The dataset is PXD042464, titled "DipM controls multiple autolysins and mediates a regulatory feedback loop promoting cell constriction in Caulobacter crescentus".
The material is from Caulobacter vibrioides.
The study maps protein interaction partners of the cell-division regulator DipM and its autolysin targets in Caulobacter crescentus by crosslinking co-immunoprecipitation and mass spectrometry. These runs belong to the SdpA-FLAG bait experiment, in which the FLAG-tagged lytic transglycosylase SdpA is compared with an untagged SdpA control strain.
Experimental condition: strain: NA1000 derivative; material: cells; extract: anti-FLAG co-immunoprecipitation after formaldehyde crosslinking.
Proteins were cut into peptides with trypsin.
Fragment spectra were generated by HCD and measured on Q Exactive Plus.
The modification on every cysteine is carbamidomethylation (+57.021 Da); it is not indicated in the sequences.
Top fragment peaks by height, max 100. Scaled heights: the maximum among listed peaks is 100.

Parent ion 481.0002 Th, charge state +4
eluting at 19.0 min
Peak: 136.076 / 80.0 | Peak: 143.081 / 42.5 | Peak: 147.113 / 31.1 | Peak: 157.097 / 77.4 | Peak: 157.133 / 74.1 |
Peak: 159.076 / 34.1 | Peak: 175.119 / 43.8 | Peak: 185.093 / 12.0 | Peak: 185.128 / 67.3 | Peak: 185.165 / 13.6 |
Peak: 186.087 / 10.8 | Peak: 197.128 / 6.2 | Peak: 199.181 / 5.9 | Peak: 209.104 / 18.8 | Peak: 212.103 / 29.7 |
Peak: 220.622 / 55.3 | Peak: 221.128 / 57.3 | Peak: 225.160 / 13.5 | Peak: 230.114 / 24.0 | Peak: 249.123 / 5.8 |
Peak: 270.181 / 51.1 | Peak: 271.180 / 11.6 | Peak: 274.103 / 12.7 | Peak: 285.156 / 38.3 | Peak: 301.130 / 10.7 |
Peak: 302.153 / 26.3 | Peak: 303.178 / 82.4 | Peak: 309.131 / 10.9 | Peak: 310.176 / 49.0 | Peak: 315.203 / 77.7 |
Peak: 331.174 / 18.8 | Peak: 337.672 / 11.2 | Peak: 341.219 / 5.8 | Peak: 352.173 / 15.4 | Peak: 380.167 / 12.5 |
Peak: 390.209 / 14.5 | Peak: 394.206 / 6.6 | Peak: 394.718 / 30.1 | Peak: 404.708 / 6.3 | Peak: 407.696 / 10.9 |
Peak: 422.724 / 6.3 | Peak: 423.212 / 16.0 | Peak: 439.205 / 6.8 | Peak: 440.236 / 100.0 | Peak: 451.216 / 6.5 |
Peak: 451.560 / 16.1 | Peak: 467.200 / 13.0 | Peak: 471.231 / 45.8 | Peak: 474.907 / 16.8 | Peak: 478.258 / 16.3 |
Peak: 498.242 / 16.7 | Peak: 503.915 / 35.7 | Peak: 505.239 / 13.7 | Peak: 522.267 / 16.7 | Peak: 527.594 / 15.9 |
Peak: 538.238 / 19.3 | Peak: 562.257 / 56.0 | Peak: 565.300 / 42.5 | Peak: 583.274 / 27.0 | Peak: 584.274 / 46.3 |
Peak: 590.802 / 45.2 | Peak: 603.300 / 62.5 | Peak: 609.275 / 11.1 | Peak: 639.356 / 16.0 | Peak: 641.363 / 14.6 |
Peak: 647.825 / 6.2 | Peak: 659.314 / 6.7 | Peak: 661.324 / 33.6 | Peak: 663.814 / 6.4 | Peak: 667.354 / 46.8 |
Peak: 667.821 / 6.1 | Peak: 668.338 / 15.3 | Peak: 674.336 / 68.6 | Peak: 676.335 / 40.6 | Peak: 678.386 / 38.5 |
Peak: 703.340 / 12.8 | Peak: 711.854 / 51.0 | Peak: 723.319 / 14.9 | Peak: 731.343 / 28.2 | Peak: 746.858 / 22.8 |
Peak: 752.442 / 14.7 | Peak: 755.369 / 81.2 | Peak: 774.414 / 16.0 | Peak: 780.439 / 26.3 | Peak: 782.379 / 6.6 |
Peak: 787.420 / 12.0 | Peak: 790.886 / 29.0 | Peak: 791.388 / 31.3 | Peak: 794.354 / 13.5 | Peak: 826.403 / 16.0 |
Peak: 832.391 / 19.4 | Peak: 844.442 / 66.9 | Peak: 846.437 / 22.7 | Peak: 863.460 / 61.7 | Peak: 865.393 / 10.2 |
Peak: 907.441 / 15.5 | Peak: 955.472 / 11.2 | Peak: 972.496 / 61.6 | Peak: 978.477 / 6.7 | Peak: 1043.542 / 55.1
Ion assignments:
Y immonium	136.076
AA internal	143.081
b2	157.097
IA-CO internal	157.133
AS internal	159.076
y1	175.119
IA internal	185.128
QG internal	186.087
HA internal	209.104
AAS-H2O internal	212.103
y4++	220.622
AAS internal	230.114
b3	270.181
YH internal	301.130
y5++	302.153
y3	303.178
GNH internal	309.131
y6++	337.672
b4	341.219
AGNH internal	380.167
y8++	422.724
y4-NH3	423.212
y4	440.236
y14+++	474.907
y15+++	503.915
y10++	522.267
y16+++	527.594
y11++	590.802
y5	603.300
y12++	647.825
y13-NH3++	667.821
y6	674.336
y13++	676.335
y14-NH3++	703.340
y14++	711.854
y15-NH3++	746.858
y15++	755.369
y16-NH3++	782.379
y7	787.420
y16++	790.886
y16++ M+1	791.388
y17++	826.403
y8	844.442
y9-NH3	955.472
y9	972.496
y10	1043.542
Peptide matches:
#1 GVIAASAGNHAQGLAYHGAR 0.99
Modifications: none | Chemical formula: C82H129N29O25 | Error: +0.1 ppm | Cleavages seen: 17 of 19 | Protein: L-threonine dehydratase catabolic TdcB (CCNA_03750, A0A0H3CE74) | Order taken from the database: G1-V2, G18-A19